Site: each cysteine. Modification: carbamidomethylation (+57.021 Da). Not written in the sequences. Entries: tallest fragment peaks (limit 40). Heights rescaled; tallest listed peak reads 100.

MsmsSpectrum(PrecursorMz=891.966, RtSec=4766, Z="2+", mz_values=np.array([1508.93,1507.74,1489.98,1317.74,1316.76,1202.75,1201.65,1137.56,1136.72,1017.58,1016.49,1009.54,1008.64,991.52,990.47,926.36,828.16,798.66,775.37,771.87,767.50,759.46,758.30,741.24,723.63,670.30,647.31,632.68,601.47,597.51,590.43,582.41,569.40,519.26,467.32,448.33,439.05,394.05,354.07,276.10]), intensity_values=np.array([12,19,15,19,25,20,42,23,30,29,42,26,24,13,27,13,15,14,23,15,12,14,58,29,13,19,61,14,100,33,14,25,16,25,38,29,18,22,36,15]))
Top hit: (-17.03)-QELLDGQKLQGAATAKE - 99%
Modified residues: cyclisation to pyroglutamate on the N-terminus
Formula: C76H127N21O28
Calculated monoisotopic mass: 1781.9159 Da
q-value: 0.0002
Organism: Schizosaccharomyces pombe
Residues the ladder does not order: Q1-E2, G6-Q7, K8-L9, T14-A15, K16-E17
Identified fragments:
y2 276.10
b3 354.07
y4 448.33
b4 467.32
y5 519.26
b5 582.41
y6 590.43
b11++ 597.51
y12++ 601.47
y7 647.31
b7 767.50
y15++ 771.87
y8 775.37
b9-H2O 990.47
b9 1008.64
y10 1016.49
y10 M+1 1017.58
b10 1136.72
b10 M+1 1137.56
y12 1201.65
y12 M+1 1202.75
y13 1316.76
b15 1507.74
b15 M+1 1508.93

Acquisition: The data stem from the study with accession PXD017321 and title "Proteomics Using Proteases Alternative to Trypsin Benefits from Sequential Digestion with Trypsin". The analysed material came from Schizosaccharomyces pombe OY26. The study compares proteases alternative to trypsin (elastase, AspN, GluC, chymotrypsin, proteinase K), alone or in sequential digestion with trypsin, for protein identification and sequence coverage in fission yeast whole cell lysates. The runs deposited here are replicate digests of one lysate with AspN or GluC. Conditions of this sample: strain: oy26; material: whole cell lysate; extract: in-gel digest with GluC. The proteins had been digested by Glu-C. Precursors were fragmented using CID; instrument: LTQ Orbitrap Elite. MS2 resolution: low (0.5 m/z tolerance).